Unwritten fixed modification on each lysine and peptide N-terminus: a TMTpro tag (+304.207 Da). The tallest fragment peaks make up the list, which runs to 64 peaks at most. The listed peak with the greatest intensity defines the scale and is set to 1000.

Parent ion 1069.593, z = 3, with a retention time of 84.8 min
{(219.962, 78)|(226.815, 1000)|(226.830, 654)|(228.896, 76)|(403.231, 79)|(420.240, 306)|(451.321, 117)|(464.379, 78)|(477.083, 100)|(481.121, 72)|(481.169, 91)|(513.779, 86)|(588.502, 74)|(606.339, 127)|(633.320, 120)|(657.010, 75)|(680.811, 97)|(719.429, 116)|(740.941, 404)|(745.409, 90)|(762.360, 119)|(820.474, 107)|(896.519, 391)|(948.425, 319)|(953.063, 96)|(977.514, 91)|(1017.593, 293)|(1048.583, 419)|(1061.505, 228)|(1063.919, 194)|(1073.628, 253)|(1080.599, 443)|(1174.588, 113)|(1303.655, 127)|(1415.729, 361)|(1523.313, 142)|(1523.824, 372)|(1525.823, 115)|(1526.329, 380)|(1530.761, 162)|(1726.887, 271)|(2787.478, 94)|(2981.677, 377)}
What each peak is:
403.231  y3
420.240  b1
606.339  b3
633.320  y5
719.429  b4
740.941  b8++
762.360  y6
820.474  b5
896.519  b11++
948.425  y8
953.063  b12++
1048.583  b7
1061.505  y9
1063.919  precursor-NH3+++
1073.628  b14++
1174.588  y10
1415.729  y12
1530.761  y13
1726.887  y15
Peptide matches:
1. DVSLTLDKPVDLQLIGEETEVER (99%)
Modifications: only the fixed ones
Monoisotopic mass: 3205.7579 Da
Bonds covered: 15 of 22
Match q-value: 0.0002
Protein match: histidine kinase (cheA, Q6MHS1)
Protein positions: 341-363
Precursor neutral mass: 3205.757 Da

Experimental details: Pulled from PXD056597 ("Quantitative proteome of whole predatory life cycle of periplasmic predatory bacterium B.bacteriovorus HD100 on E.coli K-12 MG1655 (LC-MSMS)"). The biological material was derived from Bdellovibrio bacteriovorus HD100. Recorded for this sample: strain: HD100 and K-12 MG1655; material: cell pellet; genotype: wild type; medium: Ca/HEPES buffer. The sample was digested using trypsin. Note that the instrument was Orbitrap Fusion Lumos.